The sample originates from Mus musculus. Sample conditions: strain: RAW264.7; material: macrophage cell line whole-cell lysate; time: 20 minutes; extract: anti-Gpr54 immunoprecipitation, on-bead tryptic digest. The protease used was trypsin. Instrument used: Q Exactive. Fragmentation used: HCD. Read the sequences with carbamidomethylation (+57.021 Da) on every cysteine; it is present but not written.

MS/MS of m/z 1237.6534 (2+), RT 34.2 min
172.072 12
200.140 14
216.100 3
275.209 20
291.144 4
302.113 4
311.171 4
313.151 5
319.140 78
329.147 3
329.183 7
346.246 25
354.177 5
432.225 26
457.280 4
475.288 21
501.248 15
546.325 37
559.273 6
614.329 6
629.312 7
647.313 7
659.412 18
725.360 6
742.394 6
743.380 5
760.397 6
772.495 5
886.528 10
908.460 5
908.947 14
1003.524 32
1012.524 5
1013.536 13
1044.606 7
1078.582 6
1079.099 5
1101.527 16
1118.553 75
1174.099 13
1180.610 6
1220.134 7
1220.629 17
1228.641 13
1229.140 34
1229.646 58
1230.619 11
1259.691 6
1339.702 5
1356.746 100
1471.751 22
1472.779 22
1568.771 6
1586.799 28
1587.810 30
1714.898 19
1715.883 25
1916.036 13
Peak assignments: b2 172.07; int(AK) 200.14; y2 275.21; a3 291.14; b3-NH3 302.11; int(IQS-H2O) 311.17; int(PSQ) 313.15; b3 319.14; int(IQS) 329.18; y3 346.25; b4 432.23; y4-H2O 457.28; y4 475.29; y5 546.33; b6-H2O 629.31; b6 647.31; y6 659.41; b7-H2O 742.39; b7-NH3 743.38; b7 760.40; y7 772.50; y8 886.53; b17(2+) 908.46; b9 1003.52; y19-NH3(2+) 1013.54; y10 1044.61; y20(2+) 1078.58; b10-NH3 1101.53; b10 1118.55; y22(2+) 1180.61; parent-H2O(2+) 1228.64; parent-NH3(2+) 1229.14; parent-NH3(2+)+i 1229.65; y12 1259.69; y13-NH3 1339.70; y13 1356.75; y15-H2O 1568.77; y15 1586.80; y15+i 1587.81; y16 1714.90
Best match: NGFIQSLKDDPSQSANLLAEAKK
Match confidence: very high
Lower-ranked matches: none close
Modifications: none
Calculated monoisotopic mass: 2473.2813 Da
Mass error: +4.4 ppm
Share of listed intensity explained: 80%
Backbone bonds with an ion: 18 of 22
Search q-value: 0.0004
Protein match: Immunoglobulin G-binding protein A (spa, P38507)
Measured neutral mass: 2473.292 Da
Order taken from the database: Q5-S6, S12-Q13, S14-A15